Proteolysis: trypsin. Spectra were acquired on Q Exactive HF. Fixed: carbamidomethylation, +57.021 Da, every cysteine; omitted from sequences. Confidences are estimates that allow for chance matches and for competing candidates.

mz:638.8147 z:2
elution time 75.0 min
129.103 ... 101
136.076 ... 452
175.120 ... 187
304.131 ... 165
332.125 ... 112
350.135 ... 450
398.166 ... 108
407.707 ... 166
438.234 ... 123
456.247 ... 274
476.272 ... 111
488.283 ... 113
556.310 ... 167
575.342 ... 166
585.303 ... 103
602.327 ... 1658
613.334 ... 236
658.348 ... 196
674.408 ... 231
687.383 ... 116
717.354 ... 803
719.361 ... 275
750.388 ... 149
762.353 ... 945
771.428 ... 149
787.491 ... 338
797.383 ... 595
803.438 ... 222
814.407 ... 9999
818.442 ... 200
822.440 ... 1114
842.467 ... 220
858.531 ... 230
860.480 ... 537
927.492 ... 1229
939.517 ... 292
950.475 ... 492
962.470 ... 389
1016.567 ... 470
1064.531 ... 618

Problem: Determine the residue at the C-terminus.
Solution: Arginine (R)

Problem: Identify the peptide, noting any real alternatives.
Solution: EGYLPDNALER
Estimated probability: 99%

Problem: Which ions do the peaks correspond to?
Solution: y7 = 814.407; y5 = 602.327; y8 = 927.492; y6 = 717.354; y7-NH3 = 797.383; Imm-Y = 136.076; b3 = 350.135; y1 = 175.120; y7++ = 407.707; y4 = 488.283; b3-H2O = 332.125; PDNA internal = 398.166; y5-NH3 = 585.303

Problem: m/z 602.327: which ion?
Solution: m/z: 602.327 | Ion: y5 | Description: the last 5 residues (NALER), charge 1+

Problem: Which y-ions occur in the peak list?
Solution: y1, y4, y5, y6, y7 and y8.

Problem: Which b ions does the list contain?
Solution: b3.